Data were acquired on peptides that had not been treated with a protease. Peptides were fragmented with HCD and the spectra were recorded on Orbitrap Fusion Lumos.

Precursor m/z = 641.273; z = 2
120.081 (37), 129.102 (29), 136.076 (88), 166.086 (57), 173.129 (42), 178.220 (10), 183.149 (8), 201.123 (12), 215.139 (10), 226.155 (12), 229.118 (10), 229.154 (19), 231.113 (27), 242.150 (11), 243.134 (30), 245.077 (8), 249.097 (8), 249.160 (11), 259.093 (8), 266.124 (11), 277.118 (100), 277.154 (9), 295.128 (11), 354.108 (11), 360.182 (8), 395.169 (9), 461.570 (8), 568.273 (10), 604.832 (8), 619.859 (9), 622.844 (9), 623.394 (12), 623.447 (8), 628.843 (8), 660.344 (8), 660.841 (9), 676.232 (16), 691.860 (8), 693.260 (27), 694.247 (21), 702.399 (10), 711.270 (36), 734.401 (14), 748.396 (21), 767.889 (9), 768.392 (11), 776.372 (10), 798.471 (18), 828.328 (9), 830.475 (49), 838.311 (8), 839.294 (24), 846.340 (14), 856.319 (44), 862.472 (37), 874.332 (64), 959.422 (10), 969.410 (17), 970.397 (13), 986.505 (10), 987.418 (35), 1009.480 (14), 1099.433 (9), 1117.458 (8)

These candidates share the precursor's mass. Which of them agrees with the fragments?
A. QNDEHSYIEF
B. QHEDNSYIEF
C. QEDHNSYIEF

QHEDNSYIEF, choice B. Matched b and y ions stand at 5 for A, 7 for B and 5 for C.

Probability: 99%
Identified fragments: 166.09 = y(1) +F | 295.13 = y(2) +E | 266.12 = b(2) +QH | 395.17 = b(3) +E | 711.27 = b(6) +DNS | 874.33 = b(7) +Y | 987.42 = b(8) +I | 277.12 = y(2)-H2O | 249.10 = b(2)-NH3 | 693.26 = b(6)-H2O | 694.25 = b(6)-NH3 | 856.32 = b(7)-H2O | 969.41 = b(8)-H2O | 970.40 = b(8)-NH3 | 1099.43 = b(9)-NH3 | 846.34 = a(7) | 959.42 = a(8) | 215.14 = int. IE-CO | 243.13 = int. IE | 245.08 = int. ED | 249.16 = int. YI-CO | 277.15 = int. YI | 120.08 = imm F | 136.08 = imm Y